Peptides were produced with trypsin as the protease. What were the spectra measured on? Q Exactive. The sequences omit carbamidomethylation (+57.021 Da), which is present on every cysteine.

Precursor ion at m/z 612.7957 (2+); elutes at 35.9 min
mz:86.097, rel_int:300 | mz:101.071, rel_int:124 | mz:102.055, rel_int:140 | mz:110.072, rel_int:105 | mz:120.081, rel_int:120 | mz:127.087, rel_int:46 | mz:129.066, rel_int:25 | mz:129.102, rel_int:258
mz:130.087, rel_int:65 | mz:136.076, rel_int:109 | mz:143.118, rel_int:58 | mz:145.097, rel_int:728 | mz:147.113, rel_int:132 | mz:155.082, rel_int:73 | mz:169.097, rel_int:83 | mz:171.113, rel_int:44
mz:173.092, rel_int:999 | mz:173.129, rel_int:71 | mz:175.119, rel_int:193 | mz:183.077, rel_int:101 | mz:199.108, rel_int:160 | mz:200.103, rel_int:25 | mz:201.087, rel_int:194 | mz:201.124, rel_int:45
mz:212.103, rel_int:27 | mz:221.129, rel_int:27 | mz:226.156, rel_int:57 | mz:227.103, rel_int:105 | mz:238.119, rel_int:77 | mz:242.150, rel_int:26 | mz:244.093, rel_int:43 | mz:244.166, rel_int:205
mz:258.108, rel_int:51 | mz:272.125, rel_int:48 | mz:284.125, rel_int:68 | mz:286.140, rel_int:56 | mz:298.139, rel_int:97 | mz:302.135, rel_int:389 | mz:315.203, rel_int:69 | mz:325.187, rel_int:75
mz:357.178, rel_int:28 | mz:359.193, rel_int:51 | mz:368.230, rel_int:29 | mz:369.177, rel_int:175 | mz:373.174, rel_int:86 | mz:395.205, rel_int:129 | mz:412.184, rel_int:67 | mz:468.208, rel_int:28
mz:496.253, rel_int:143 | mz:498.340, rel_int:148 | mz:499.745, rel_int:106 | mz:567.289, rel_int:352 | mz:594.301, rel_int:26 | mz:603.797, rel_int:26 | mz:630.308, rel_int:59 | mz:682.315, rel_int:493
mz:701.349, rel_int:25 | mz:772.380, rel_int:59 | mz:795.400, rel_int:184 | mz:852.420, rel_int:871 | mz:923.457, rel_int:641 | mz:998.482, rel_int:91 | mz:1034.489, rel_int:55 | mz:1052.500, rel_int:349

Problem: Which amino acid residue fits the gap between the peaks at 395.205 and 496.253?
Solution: Measured gap 101.048 versus residue mass 101.048: a match to threonine (T).

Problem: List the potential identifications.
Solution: TAEAGLDATGYR
Certainty: 99%

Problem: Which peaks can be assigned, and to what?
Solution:
  173.092 b2
  852.420 y8
  145.097 a2
  923.457 y9
  682.315 y6
  302.135 b3
  567.289 y5
  1052.500 y10
  86.097 immonium L/I
  201.087 AE internal
  175.119 y1
  795.400 y7
  496.253 y4
  102.055 immonium E
  395.205 y3
  101.071 AG-CO internal
  136.076 immonium Y
  183.077 AE-H2O internal
  373.174 b4
  155.082 b2-H2O
  284.125 b3-H2O
  412.184 b5-H2O
  143.118 GL-CO internal
  286.140 GLD internal
  1034.489 y10-H2O
  258.108 EAG internal
  272.125 AEA internal
  171.113 GL internal
  357.178 AGLD internal
  242.150 AGL internal
  603.797 p-H2O^2+
  129.066 AG internal

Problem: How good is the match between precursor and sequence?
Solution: The theoretical value, m/z 612.7964, yields a relative error of -1.1 ppm.

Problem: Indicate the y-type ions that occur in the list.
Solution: y1, y3, y4, y5, y6, y7, y8, y9 and y10.

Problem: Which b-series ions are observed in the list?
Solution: b2, b3 and b4.

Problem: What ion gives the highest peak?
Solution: What appears at m/z 173.092 is b2, namely the first 2 residues (TA), charge 1+.